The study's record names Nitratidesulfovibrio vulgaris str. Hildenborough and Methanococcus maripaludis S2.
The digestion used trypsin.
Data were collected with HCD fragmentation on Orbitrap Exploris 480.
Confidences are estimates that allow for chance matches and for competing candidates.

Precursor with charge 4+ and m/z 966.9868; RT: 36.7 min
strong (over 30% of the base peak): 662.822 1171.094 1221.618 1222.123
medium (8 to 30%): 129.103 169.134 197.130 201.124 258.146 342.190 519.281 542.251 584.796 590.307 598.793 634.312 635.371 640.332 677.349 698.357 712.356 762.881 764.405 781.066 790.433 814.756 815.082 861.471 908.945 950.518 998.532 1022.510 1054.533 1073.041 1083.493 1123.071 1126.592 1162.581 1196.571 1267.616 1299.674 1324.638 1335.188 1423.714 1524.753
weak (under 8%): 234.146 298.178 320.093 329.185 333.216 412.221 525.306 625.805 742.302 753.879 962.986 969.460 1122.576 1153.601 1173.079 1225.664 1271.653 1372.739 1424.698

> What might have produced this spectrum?
ANRPPVEGM(+15.99)DLAGVTPVTNLDEAEFVQHAISAGEVSK, 99%

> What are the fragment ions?
129.103 (y1-H2O) | 169.134 (internal-PV-CO) | 197.130 (internal-PV) | 201.124 (internal-VT) | 234.146 (y2) | 258.146 (internal-GVT) | 298.178 (internal-VTP) | 320.093 (internal-GM(+15.99)D) | 329.185 (internal-TNL) | 333.216 (y3) | 342.190 (b3) | 412.221 (internal-PVTN) | 519.281 (y5) | 525.306 (internal-PVTNL) | 542.251 (b10²⁺) | 598.793 (b11²⁺) | 625.805 (b12-NH3²⁺) | 634.312 (b12²⁺) | 635.371 (b6) | 640.332 (internal-PVTNLD) | 662.822 (b13²⁺) | 677.349 (y7) | 712.356 (b14²⁺) | 753.879 (b15-H2O²⁺) | 762.881 (b15²⁺) | 764.405 (b7) | 781.066 (y22³⁺) | 790.433 (y8) | 814.756 (y23³⁺) | 861.471 (y9) | 908.945 (y17²⁺) | 998.532 (y10) | 1022.510 (y19²⁺) | 1073.041 (y20²⁺) | 1083.493 (b10) | 1122.576 (y21²⁺) | 1123.071 (y21²⁺ 13C) | 1126.592 (y11) | 1162.581 (y22-NH3²⁺) | 1171.094 (y22²⁺) | 1196.571 (b11) | 1221.618 (y23²⁺) | 1222.123 (y23²⁺ 13C) | 1225.664 (y12) | 1267.616 (b12) | 1299.674 (y25²⁺) | 1324.638 (b13) | 1335.188 (y26²⁺) | 1372.739 (y13) | 1423.714 (b14) | 1524.753 (b15)